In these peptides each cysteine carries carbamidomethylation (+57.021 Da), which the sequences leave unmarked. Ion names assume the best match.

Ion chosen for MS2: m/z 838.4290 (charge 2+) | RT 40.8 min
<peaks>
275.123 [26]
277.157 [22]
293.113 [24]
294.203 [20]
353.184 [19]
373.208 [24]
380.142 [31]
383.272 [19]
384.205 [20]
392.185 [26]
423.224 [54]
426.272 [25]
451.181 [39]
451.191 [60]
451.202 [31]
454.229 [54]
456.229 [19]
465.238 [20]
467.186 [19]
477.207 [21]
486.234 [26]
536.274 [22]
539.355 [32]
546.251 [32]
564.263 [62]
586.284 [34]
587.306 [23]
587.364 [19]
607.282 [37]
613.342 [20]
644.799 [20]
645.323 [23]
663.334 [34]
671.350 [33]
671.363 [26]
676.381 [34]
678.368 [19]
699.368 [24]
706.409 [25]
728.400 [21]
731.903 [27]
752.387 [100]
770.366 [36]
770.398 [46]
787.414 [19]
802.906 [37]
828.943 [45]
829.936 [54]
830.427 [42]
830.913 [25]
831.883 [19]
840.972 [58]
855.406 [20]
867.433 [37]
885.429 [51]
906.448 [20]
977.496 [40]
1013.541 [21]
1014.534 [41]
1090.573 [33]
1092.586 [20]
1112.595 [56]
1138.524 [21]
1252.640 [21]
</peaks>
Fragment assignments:
- y3 +EFK, 423.22
- y4 +Y, 586.28
- y5 +I, 699.37
- y6 +A, 770.40
- y7 +D, 885.43
- y8 +K, 1013.54
- y9 +V, 1112.60
- y10++ +L, 613.34
- y12++ +YD, 752.39
- y13++ +T, 802.91
- b4, 451.18
- b5 +L, 564.26
- b6 +V, 663.33
- b8 +KD, 906.45
- b9 +A, 977.50
- b10 +I, 1090.57
- y2-NH3, 277.16
- y7-H2O, 867.43
- b5-H2O, 546.25
- b6-H2O, 645.32
- internal-TYD, 380.14
Best match: ATYDLVKDAIYEFK
Estimated confidence: high
Chemical formula: C79H118N16O24 | Calculated monoisotopic mass: 1674.8505 Da | Error: -4.2 ppm | Bond coverage: 10 of 13 | Measured neutral mass: 1674.843 Da

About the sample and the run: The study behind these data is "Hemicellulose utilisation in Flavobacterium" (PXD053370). The sample was taken from Flavobacterium sp. F52. Recorded for this sample: strain: DSM2064 (UW101); material: whole cells; medium: minimal A medium with xyloglucan. Proteolysis was carried out with trypsin. The mass spectrometer used for acquisition was Orbitrap Fusion.